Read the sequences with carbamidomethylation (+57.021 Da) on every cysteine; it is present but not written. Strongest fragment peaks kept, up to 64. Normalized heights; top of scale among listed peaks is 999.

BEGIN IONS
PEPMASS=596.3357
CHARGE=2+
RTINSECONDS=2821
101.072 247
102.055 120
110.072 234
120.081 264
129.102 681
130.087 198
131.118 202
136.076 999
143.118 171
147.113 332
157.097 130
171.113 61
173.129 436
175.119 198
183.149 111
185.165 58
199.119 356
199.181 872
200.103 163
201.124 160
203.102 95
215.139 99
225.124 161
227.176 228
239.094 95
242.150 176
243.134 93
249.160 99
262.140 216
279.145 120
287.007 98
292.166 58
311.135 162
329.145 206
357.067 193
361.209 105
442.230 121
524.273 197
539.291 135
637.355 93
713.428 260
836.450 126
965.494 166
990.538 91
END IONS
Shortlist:
1. LLEAQIYVDK (99%)
Modifications: none
Chemical formula: C55H90N12O17
Mass error: +1.8 ppm
Explained intensity: 54%
Measured neutral mass: 1190.657 Da
Order not fixed by the main ion series: A4-Q5
Assigned peaks:
mz,ion
136.076,immonium Y
199.181,a2
129.102,y1-H2O
147.113,y1
101.072,immonium Q
227.176,b2
262.140,y2
329.145,internal-EAQ
130.087,y1-NH3
524.273,y4
965.494,y8
311.135,internal-EAQ-H2O
836.450,y7
442.230,internal-LEAQ
102.055,immonium E
361.209,y3
637.355,y5

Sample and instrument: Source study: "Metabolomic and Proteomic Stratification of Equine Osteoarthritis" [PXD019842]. The sample is from Equus caballus. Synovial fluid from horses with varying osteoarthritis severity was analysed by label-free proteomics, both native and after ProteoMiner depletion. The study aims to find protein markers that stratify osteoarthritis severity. Experimental condition: material: synovial fluid; extract: ProteoMiner depleted. The proteins had been digested by trypsin. Instrument: Q Exactive.